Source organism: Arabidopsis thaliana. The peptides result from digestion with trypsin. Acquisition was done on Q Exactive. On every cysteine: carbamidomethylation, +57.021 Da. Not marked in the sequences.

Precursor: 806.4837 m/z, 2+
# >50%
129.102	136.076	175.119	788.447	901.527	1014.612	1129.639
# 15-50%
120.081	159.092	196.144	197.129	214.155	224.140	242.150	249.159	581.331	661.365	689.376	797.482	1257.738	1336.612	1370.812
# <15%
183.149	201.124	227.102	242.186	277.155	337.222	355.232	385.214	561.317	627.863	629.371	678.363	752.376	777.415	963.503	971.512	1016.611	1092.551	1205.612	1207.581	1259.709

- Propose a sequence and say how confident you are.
  QLLKDLIVQCLLR
Match probability: 99%
Next best: -

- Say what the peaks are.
  175.119  y1+
561.317  y4+
689.376  y5+
788.447  y6+
901.527  y7+
1014.612  y8+
1129.639  y9+
1257.738  y10+
629.371  y10++
1370.812  y11+
242.150  b2+
355.232  b3+
224.140  b2-H2O+
337.222  b3-H2O+
581.331  b5-NH3+
214.155  a2+
797.482  prec-H2O++
242.186  int. LK

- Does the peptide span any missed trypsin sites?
  Number missed: 1, directly after K4.

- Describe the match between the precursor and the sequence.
  Theoretical m/z 806.4844; mass error -0.8 ppm.

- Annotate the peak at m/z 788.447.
  Peak m/z 788.447 -> y6+: the last 6 residues (VQCLLR), charge 1+.